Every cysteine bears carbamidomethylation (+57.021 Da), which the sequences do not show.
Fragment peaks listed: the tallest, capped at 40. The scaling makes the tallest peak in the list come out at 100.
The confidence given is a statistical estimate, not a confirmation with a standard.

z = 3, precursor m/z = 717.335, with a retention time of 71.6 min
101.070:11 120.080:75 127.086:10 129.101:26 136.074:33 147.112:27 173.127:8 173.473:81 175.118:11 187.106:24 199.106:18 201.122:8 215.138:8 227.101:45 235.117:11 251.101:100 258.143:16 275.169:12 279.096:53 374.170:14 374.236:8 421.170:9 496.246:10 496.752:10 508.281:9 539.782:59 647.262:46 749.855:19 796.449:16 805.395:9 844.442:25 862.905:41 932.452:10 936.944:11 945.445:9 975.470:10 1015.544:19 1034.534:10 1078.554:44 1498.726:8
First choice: DYFPEFTGDPHNLQDVQK
Match confidence: 0.90
Order not fixed by the main ion series: D1-Y2, P4-E5, F6-D9, P10-H11, N12-D15
Peaks accounted for:
immonium Q: 101.070
immonium F: 120.080
y1-H2O: 129.101
immonium Y: 136.074
y1: 147.112
PE-CO internal: 199.106
PE internal: 227.101
PH internal: 235.117
a2: 251.101
y2-NH3: 258.143
y2: 275.169
b2: 279.096
FPE internal: 374.170
y3: 374.236
FTGD internal: 421.170
y9++: 539.782
PEFTGD internal: 647.262
y13++: 749.855
y7: 844.442
y15++: 862.905
y9: 1078.554
y13: 1498.726

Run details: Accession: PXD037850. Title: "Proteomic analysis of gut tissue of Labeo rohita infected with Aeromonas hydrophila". The biological material was derived from Labeo rohita. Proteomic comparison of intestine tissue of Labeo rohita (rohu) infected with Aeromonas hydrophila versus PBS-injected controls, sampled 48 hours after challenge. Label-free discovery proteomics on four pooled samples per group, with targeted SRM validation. SDS lysis, FASP trypsin digestion, C18 tip cleanup; 1 ug peptides on Easy-nLC 1200 with Orbitrap Fusion, 120 min gradient, DDA, label-free quantification. The digest was prepared with trypsin. Data were collected with HCD fragmentation on Orbitrap Fusion.